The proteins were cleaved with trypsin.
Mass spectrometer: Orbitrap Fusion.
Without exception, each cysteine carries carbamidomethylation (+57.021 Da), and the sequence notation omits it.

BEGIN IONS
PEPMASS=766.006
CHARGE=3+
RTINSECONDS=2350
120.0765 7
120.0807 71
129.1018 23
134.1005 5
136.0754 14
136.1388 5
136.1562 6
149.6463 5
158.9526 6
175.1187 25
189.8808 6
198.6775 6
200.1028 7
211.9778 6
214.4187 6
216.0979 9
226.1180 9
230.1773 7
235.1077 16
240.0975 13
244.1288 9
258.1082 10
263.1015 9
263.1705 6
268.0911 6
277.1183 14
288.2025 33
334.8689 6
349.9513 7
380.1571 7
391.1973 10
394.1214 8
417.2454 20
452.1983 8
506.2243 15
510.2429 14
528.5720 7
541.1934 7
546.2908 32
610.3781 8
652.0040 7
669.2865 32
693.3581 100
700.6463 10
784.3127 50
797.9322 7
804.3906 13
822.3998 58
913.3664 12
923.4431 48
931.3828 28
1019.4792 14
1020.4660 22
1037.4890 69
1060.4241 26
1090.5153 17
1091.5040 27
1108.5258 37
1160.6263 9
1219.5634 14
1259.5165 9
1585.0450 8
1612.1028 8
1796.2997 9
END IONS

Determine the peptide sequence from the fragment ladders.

Precursor (3+) at m/z 766.006: neutral mass 2294.996 Da.

From a start of water plus a proton (19.018), the y ions read from the C-terminal end:
y1 175.1187: +156.1009 = R
y2 288.2025: +113.0838 = L/I
y3 417.2454: +129.0429 = E
y4 546.2908: +129.0454 = E
y5 693.3581: +147.0673 = F
y6 822.3998: +129.0417 = E
y7 923.4431: +101.0433 = T
y8 1037.4890: +114.0459 = N
y9 1108.5258: +71.0368 = A
From the last y ion to the whole peptide (MH+): 1187.48 = a gap, left open

b-ion ladder, read starting at the N-terminus, from a single proton (1.007):
b2 263.1015: +262.0942 = a gap, perhaps D + F, or M + M
b3 391.1973: +128.0958 = K
b4 506.2243: +115.0270 = D
b5 669.2865: +163.0622 = Y
b6 784.3127: +115.0262 = D
b7 931.3828: +147.0701 = F
b8 1060.4241: +129.0413 = E
b10 1259.5165: +199.0924 = a gap, perhaps A + Q

The complement of y 1108.5258 lies 128.06 from b 1060.4241: Q

Combined: {262.0942}KDYDFEQANTEFEELR. These steps give only the mass of each gap. I and L are not distinguished.

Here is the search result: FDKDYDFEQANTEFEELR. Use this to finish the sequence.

The gap of 262.0942 is FD, calculated 262.095.
The peptide's calculated mass is 2294.997 Da.

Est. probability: 99%
Identified fragments:
693.3581  y5
120.0807  imm. F
1037.4890  y8
822.3998  y6
784.3127  b6
923.4431  y7
1108.5258  y9
288.2025  y2
546.2908  y4
669.2865  b5
931.3828  b7
1091.5040  y9-NH3
1060.4241  b8
175.1187  y1
1020.4660  y8-NH3
417.2454  y3
1090.5153  y9-H2O
235.1077  a2
506.2243  b4
1219.5634  y10-NH3
277.1183  int FE
136.0754  imm. Y
1019.4792  y8-H2O
510.2429  y8-H2O^2
804.3906  y6-H2O
240.0975  int EQ-H2O
913.3664  b7-H2O
391.1973  b3
258.1082  int EQ
244.1288  int DK
216.0979  int NT
1259.5165  b10
263.1015  b2
394.1214  int DYD
200.1028  int QA
541.1934  int DYDF